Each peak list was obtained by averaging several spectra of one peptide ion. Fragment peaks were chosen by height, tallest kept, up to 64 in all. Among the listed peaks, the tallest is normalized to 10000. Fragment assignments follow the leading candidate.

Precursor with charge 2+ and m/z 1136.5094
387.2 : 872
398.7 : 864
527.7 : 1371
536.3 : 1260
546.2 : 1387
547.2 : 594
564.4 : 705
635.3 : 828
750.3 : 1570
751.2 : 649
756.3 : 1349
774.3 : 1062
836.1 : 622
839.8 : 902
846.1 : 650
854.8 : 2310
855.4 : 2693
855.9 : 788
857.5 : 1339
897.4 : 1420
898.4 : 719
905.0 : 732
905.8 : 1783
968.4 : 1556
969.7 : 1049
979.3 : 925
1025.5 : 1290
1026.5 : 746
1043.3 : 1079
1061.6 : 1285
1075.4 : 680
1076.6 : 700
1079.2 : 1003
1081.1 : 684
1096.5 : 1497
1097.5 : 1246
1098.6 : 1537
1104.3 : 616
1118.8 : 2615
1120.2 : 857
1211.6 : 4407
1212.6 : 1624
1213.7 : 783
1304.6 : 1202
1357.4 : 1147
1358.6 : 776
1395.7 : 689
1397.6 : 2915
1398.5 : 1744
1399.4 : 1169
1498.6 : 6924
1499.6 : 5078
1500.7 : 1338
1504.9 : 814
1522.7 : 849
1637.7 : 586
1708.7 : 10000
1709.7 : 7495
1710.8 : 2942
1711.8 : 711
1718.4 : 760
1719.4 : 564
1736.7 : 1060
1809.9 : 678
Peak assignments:
387.2,y3-H2O
536.3,y4
546.2,b5-H2O
564.4,b5
635.3,y5
750.3,y6
751.2,y6 13C
756.3,b7-H2O
774.3,b7
846.1,y14-H2O++
854.8,y14++
857.5,b8-H2O
897.4,y7
898.4,y7 13C
968.4,y8
979.3,y16++
1061.6,b9
1096.5,y9
1097.5,y9 13C
1211.6,y10
1212.6,y10 13C
1304.6,b11
1397.6,y11
1398.5,y11 13C
1498.6,y12
1499.6,y12 13C
1522.7,b13
1637.7,b14
1708.7,y14
1709.7,y14 13C
1736.7,b15
1809.9,y15
Leading candidate: EGEFTPITWDQAFDVMEEK
Conf.: 0.99
Formula: C102H146N22O35S
Bond coverage: 12 of 18
Organism: Escherichia coli
Order taken from the database: E1-E3, P6-I7, M16-K19

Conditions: The sample is from Escherichia coli. Peptide fragmentation: CID. The fragment scans are low resolution (about ±0.5 m/z).